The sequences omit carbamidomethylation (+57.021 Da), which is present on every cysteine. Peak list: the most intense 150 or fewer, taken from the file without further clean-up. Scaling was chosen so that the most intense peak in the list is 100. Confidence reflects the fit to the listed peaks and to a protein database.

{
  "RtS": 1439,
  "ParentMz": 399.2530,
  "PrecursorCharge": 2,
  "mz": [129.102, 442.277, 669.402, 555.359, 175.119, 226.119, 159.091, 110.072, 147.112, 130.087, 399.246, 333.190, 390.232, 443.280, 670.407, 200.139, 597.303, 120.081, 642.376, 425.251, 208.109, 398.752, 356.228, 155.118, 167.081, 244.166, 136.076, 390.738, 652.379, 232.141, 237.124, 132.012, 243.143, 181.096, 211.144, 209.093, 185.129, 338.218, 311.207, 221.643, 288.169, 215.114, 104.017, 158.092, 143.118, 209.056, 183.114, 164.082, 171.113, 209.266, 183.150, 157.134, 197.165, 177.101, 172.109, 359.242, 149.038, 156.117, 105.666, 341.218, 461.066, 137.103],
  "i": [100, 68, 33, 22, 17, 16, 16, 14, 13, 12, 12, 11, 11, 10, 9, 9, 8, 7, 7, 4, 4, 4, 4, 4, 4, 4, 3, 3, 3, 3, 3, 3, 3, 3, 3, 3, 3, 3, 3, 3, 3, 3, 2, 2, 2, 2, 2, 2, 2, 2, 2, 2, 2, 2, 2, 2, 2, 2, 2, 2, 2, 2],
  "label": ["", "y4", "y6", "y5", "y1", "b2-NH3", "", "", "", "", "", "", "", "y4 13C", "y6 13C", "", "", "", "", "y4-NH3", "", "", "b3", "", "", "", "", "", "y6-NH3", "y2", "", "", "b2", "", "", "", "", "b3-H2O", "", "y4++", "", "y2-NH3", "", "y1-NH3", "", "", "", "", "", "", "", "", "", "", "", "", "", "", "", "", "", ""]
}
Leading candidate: KNIPLGR (0.99)
Elemental formula: C35H64N12O9; Precursor mass error: -0.6 ppm; Bond coverage: 5 of 6; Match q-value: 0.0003; Source protein: 3-oxoacyl-[acyl-carrier-protein] reductase (CBR4, Q8N4T8); Position in protein: 196-202; Species: Homo sapiens; Precursor neutral mass: 796.491 Da

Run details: The sample comes from Homo sapiens. Recorded for this sample: run type: fraction series; material: kidney cortex biopsy, pooled; fraction: gel slice 19. The peptides result from digestion with trypsin. For these measurements the instrument was Q Exactive HF.